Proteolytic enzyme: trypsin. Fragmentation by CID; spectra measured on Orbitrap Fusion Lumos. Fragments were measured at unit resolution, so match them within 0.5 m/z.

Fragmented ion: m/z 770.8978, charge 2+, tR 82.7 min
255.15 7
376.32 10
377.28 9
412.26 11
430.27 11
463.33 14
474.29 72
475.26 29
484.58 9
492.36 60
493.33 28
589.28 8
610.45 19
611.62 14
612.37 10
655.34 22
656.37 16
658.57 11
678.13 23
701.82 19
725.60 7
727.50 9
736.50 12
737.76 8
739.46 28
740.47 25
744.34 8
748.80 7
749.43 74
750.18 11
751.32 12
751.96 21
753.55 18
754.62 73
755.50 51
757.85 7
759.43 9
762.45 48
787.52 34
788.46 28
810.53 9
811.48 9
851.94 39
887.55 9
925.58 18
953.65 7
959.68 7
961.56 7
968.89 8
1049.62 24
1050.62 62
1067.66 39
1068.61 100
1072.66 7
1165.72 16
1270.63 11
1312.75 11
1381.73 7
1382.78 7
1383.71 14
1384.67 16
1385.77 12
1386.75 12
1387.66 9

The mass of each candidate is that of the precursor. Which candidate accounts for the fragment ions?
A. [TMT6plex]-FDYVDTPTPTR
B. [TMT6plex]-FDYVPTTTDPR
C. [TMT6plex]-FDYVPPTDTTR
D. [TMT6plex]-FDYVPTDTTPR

Candidate D: [TMT6plex]-FDYVPTDTTPR. Matching the b and y ions to the spectrum gives 8 for A, 8 for B, 7 for C and 10 for D.

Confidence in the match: 99%
Assigned peaks:
y4 474.29
y5 589.28
y7 787.52
b2 492.36
b3 655.34
b4 754.62
b7 1067.66
y2-NH3 255.15
b4-H2O 736.50
y9 or b7-H2O 1049.62
y4 M+1 475.26